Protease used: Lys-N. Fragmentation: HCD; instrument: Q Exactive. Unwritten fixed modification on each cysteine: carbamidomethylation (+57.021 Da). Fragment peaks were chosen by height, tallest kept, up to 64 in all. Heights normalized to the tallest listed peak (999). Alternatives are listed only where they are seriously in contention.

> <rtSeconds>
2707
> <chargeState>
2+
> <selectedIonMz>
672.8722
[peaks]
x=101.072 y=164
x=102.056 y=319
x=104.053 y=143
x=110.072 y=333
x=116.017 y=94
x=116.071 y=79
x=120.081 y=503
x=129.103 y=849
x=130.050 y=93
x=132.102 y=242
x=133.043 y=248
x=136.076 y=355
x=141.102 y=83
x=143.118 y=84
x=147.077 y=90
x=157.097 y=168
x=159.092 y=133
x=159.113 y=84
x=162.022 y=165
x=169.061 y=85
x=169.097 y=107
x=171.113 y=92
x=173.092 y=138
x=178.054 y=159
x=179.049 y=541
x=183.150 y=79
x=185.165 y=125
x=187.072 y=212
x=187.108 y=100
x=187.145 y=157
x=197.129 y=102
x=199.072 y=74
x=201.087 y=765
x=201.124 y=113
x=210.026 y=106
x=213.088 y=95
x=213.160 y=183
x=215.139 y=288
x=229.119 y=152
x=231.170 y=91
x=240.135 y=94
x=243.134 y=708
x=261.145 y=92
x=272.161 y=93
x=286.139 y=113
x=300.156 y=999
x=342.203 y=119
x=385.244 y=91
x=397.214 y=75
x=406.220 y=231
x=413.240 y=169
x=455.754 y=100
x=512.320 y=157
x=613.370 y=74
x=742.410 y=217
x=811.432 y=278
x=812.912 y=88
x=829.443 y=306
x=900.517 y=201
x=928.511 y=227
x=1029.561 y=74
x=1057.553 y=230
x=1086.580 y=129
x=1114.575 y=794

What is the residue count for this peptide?
Length: 12 residues.

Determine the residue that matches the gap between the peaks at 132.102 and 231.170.
The distance between the peaks is 99.068, which fits the residue mass of valine (V), 99.068.

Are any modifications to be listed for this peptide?
Nope.

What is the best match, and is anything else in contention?
REILTESVEGVL - firm, 99%

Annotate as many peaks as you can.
{"imm. E": 102.056, "y(1)": 132.102, "y(2)-18": 213.160, "y(2)": 231.170, "int VEG": 286.139, "b(7)-18^2": 406.220, "b(8)-18^2": 455.754, "b(4)": 512.320, "b(5)": 613.370, "b(6)": 742.410, "b(7)-18": 811.432, "b(7)": 829.443, "a(8)": 900.517, "b(8)": 928.511, "a(9)": 1029.561, "b(9)": 1057.553, "a(10)": 1086.580, "b(10)": 1114.575}

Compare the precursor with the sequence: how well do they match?
Referenced to the computed m/z of 672.8721, the error is +0.1 ppm.